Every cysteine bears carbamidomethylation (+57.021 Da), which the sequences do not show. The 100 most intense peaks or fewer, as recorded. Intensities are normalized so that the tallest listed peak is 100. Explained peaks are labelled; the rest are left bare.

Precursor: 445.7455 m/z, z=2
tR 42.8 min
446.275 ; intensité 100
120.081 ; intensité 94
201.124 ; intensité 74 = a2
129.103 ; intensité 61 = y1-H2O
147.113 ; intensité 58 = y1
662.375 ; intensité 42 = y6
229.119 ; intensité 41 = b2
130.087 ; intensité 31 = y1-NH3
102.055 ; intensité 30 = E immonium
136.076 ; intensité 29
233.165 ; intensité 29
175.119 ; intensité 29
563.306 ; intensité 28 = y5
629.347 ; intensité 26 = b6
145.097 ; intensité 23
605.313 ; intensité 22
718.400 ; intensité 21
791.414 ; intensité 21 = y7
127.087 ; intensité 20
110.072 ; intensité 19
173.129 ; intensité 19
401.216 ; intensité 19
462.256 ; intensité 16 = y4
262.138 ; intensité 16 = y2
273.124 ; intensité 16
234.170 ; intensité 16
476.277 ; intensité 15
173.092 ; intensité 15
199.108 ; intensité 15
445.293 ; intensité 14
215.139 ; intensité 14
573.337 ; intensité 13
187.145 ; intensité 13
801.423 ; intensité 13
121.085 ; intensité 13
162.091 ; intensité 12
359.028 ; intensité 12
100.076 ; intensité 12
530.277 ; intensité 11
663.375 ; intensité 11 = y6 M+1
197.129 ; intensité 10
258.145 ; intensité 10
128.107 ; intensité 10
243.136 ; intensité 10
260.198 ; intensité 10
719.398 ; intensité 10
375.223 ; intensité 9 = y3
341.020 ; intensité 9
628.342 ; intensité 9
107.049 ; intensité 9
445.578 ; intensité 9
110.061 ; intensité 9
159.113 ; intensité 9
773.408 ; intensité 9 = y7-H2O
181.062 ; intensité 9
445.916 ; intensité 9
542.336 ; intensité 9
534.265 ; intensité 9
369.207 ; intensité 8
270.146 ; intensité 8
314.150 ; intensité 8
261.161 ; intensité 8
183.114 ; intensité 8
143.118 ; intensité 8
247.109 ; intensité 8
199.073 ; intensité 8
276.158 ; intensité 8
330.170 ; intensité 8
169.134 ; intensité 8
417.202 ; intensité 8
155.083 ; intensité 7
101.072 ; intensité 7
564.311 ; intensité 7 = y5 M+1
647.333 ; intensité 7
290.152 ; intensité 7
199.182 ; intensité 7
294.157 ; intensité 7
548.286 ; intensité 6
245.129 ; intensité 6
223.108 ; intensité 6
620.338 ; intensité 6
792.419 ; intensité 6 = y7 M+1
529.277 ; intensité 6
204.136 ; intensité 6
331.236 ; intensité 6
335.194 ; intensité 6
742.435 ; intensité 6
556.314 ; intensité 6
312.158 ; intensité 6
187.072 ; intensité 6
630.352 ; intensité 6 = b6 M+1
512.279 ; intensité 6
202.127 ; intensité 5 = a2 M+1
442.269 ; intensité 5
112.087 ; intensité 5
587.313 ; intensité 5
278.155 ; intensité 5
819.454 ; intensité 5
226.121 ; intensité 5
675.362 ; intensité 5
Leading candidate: VEVTSLDK (almost certain)
Formula: C38H67N9O15
Monoisotopic mass: 889.4757 Da
Mass error: +0.9 ppm
Observed mass: 889.476 Da
Order not fixed by the main ion series: none

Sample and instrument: Source species: Bombyx mori. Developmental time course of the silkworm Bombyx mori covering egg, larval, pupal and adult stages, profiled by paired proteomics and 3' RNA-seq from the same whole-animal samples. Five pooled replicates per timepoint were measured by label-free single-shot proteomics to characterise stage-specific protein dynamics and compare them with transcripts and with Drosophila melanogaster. The proteins underwent trypsin digestion. MS2 spectra: HCD, acquired on Orbitrap Exploris 480.